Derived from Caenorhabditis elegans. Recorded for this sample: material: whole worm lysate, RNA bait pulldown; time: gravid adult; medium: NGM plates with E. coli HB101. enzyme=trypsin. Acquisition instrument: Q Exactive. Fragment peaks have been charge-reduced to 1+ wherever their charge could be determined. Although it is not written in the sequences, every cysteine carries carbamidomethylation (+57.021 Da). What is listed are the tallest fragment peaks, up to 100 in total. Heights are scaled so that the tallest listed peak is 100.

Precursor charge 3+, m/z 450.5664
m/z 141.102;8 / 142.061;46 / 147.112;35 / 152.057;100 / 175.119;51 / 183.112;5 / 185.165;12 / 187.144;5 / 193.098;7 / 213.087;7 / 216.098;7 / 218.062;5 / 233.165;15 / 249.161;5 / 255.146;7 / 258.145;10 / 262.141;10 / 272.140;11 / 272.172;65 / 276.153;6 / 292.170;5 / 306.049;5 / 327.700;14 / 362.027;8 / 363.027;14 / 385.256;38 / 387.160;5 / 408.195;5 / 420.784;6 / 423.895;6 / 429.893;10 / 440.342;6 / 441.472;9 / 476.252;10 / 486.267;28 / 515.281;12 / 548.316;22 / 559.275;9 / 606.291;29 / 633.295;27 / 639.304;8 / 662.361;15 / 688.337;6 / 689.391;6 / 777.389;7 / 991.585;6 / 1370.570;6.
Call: PKYSPDGGYIPR
Assignment confidence: confident
Modifications: none | Molecular formula: C62H92N16O18 | Precursor mass error: -0.1 ppm | Share of listed intensity explained: 30% | Cleavages seen: 7 of 11 | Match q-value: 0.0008 | Protein match: Thioredoxin domain-containing protein (txdc-12.2, Q9N5S7) | Species: Caenorhabditis elegans | Measured neutral mass: 1348.677 Da | Peptide ends: one end was not made by the enzyme | Order not fixed by the main ion series: P1-S4
Assigned peaks:
| m/z | ion |
|---|---|
| 175.119 | y1 |
| 272.172 | y2 |
| 385.256 | y3 |
| 548.316 | y4 |
| 662.361 | y6 |
| 777.389 | y7 |
| 476.252 | b4 |
| 688.337 | b6 |
| 255.146 | y2-NH3 |